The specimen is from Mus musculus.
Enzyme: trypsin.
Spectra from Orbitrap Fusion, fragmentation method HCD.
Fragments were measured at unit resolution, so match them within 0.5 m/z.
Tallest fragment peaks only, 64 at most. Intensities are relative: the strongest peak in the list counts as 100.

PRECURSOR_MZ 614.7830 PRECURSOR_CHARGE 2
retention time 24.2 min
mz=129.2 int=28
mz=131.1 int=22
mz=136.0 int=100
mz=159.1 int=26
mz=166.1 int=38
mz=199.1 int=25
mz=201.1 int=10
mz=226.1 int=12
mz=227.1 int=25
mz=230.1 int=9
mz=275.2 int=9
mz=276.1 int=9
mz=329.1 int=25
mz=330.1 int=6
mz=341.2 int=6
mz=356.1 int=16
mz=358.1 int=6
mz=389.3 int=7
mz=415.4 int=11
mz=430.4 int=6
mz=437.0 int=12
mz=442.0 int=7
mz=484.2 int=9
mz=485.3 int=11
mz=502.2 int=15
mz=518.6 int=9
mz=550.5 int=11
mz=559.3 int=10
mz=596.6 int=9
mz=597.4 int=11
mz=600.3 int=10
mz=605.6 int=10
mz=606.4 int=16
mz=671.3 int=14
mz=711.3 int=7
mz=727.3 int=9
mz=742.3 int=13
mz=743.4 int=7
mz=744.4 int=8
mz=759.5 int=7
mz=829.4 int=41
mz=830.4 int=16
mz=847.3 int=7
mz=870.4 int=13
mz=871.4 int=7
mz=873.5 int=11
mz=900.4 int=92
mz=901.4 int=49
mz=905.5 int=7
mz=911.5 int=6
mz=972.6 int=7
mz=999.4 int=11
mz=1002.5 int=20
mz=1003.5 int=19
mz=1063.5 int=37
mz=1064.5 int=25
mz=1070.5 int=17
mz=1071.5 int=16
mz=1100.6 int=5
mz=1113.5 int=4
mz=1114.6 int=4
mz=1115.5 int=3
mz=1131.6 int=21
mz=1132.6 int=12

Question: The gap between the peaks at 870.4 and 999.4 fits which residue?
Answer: The distance between the peaks is 129.0, which fits the residue mass of glutamate (E), 129.0.

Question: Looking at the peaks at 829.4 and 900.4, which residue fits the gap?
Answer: The residue matching the gap of 71.0 is alanine (A), residue mass 71.0.

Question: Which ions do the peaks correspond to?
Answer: 131.1: a2, 136.0: Y immonium, 159.1: b2, 166.1: y1, 230.1: b3, 329.1: y2, 341.2: b4-18, 415.4: b8^2+, 430.4: b5, 829.4: b8, 830.4: b8 isotope, 870.4: y7, 871.4: y7 isotope, 900.4: b9, 901.4: b9 isotope, 999.4: y8, 1063.5: b10, 1064.5: b10 isotope, 1070.5: y9

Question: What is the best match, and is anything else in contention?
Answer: SAAEARQDAYF (99%)

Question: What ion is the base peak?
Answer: m/z 136.0 represents Y immonium, namely the immonium ion of tyrosine.